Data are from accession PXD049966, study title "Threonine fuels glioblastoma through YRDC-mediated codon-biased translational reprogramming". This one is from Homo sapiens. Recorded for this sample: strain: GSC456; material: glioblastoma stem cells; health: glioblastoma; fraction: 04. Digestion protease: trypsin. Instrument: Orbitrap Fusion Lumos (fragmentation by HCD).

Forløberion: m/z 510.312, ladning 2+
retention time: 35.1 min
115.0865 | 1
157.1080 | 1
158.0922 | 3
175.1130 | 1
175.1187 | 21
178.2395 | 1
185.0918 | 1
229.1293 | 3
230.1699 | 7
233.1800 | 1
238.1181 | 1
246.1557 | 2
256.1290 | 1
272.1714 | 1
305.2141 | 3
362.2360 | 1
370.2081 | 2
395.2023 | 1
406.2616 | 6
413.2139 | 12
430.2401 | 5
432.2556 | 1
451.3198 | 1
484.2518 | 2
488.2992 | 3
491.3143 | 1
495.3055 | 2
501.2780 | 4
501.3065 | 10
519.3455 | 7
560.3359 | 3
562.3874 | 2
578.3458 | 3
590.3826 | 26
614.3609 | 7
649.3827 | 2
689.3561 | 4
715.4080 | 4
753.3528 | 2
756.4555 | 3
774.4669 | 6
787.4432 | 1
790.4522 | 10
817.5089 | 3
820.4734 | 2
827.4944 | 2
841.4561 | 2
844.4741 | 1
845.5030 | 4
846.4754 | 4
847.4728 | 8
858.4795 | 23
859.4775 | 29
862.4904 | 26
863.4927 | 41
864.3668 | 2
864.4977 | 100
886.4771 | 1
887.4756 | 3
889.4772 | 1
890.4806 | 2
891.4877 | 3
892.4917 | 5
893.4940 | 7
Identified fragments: 175.12 y1 +R | 246.16 y2 +A | 430.24 y4 +PS | 501.28 y5 +A | 614.36 y6 +L | 406.26 b1 +[TMTpro]-T | 519.35 b2 +L | 590.38 b3 +A | 774.47 b5 +PS | 845.50 b6 +A | 157.11 y1-H2O | 158.09 y1-NH3 | 229.13 y2-NH3 | 413.21 y4-NH3 | 484.25 y5-NH3 | 756.46 b5-H2O | 827.49 b6-H2O | 562.39 a3 | 817.51 a6 | 501.31 parent-H2O++ | 238.12 int(APS-H2O) | 256.13 int(APS) | 305.21 whole tag
Top candidate: [TMTpro]-TLAPSAR (very strong)
Modifications: a TMTpro tag on the N-terminus | Cleavages seen: 5 of 6 | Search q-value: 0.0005 | Protein: Lysine-specific demethylase 5C (KDM5C, P41229) | Protein positions: 937-943 | Protein's organism: Homo sapiens | Precursor neutral mass: 1018.609 Da | Order taken from the database: P4-S5